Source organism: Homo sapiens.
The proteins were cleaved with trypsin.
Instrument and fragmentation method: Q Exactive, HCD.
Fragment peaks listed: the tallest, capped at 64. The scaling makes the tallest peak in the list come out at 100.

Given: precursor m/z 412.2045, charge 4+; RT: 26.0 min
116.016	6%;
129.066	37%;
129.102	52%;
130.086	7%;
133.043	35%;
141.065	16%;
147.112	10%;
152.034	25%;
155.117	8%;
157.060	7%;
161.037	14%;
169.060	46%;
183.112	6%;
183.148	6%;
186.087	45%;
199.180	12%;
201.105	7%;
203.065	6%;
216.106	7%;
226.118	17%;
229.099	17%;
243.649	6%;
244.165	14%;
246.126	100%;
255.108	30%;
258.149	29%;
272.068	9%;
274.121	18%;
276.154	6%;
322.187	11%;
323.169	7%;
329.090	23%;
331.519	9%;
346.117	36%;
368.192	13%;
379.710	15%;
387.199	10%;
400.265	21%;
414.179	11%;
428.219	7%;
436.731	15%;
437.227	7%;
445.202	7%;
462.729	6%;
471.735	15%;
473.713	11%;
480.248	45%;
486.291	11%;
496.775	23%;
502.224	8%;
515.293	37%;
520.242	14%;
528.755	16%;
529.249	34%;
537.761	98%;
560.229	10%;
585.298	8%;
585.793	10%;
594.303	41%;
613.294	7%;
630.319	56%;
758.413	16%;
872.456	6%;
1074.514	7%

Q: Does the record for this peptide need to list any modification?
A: Yes. The peptide carries the following: carbamidomethylation on C3 and deamidation on N6.

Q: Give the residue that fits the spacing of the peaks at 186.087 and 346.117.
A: With a residue mass of 160.031, cysteine (C) with carbamidomethylation matches the gap of 160.030.

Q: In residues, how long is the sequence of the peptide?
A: It has 14 residues.

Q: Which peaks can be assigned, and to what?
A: y1 +K 147.112 | y2 +P 244.165 | y3 +R 400.265 | y4 +D 515.293 | y4^2 258.149 | y5 +D 630.319 | y6 +K 758.413 | y6^2 379.710 | y7 +N 872.456 | y7^2 436.731 | y8^2 +S 480.248 | y9 +N[+0.9840] 1074.514 | y9^2 537.761 | y10^2 +I 594.303 | b2 +GQ 186.087 | b3 +C[+57.0215] 346.117 | y1-H2O 129.102 | y1-NH3 130.086 | y5-NH3 613.294 | y7-NH3^2 428.219 | y8-NH3^2 471.735 | y9-H2O^2 528.755 | y9-NH3^2 529.249 | y10-H2O^2 585.298 | y10-NH3^2 585.793 | b2-NH3 169.060 | b3-NH3 329.090 | int(N[+0.9840]S) 203.065 | int(C[+57.0215]I-CO) 246.126 | int(C[+57.0215]I) 274.121 | int(N[+0.9840]SNK) 445.202 | imm C(cam) 133.043

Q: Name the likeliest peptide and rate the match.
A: GQC[+57.0215]IIN[+0.9840]SNKDDRPK
Estimated probability: 0.99

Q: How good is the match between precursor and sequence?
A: The calculated m/z is 412.2045, so the error is 0.0 ppm.

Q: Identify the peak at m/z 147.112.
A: m/z 147.112, ion y1, the last residue (K), charge 1+.

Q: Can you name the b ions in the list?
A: b2 and b3.

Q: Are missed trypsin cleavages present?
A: Number missed: 1, directly after K9.